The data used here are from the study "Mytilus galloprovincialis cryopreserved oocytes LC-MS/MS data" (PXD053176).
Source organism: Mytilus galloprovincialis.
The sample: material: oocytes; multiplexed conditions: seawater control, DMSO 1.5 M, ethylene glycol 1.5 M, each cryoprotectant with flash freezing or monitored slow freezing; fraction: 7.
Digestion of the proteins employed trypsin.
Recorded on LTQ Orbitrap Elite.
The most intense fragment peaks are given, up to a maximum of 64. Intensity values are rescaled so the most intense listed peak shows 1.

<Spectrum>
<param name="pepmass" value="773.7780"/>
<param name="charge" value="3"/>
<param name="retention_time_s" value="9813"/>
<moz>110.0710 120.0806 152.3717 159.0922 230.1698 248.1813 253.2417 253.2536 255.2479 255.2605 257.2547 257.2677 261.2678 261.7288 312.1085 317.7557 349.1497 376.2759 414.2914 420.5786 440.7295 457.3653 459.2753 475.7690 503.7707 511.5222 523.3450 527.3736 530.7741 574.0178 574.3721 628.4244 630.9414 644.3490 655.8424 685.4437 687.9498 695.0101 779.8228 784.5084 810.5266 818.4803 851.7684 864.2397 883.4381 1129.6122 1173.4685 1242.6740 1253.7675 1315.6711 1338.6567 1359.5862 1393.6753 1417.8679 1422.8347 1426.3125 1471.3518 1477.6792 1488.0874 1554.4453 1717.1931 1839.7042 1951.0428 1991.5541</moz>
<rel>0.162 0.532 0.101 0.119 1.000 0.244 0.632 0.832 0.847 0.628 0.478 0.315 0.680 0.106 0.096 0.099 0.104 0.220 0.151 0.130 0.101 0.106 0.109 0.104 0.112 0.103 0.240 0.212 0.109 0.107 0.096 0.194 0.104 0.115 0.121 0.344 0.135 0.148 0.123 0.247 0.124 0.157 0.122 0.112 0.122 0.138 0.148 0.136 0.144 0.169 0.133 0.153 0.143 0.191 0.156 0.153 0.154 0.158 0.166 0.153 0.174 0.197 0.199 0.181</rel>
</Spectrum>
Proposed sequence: [+229.1629]-IALTGVTFLPTDDTAPTK[+229.1629], 0.90
Elemental formula: C100[13C]8H177N21[15N]2O32 | Error: -0.7 ppm | Bonds covered: 8 of 17 | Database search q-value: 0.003 | Species: Mytilus galloprovincialis | Observed mass: 2318.312 Da
Ions assigned:
- Imm-F, 120.0806
- tag ion, 230.1698
- y1, 376.2759
- b2, 414.2914
- b3, 527.3736
- y8-NH3 2+, 530.7741
- y3, 574.3721
- b4, 628.4244
- y10 2+, 644.3490
- b5, 685.4437
- b6, 784.5084